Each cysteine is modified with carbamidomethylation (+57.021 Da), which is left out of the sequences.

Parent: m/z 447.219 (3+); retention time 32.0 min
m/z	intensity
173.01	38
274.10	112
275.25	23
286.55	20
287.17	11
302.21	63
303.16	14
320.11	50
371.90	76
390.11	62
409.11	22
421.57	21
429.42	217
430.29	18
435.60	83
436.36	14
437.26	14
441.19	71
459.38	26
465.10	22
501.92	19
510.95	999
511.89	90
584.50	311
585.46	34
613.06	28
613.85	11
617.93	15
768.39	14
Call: DGFYDGLIFHR
Estimated probability: 0.99
Theoretical neutral mass: 1338.6357 Da
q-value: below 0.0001
Measured neutral mass: 1338.635 Da
Order not fixed by the main ion series: G6-L7, F9-R11
Matched peaks: 173.01 b2, 302.21 b3-H2O, 320.11 b3, 371.90 y6++, 390.11 y9+++, 409.11 y10+++, 429.42 y7++, 459.38 y3, 465.10 b4-H2O, 510.95 y8++, 584.50 y9++, 613.06 y10++, 768.39 b7

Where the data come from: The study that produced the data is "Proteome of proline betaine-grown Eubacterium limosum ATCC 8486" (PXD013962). Sampled organism(s): Eubacterium limosum. Sample conditions: strain: ATCC 8486; material: cells; medium: defined medium with 50 mM proline betaine; treatment: growth substrate proline betaine. Digestion protease: trypsin. Mass spectrometer: Orbitrap Fusion. The fragment scans are low resolution (about ±0.5 m/z).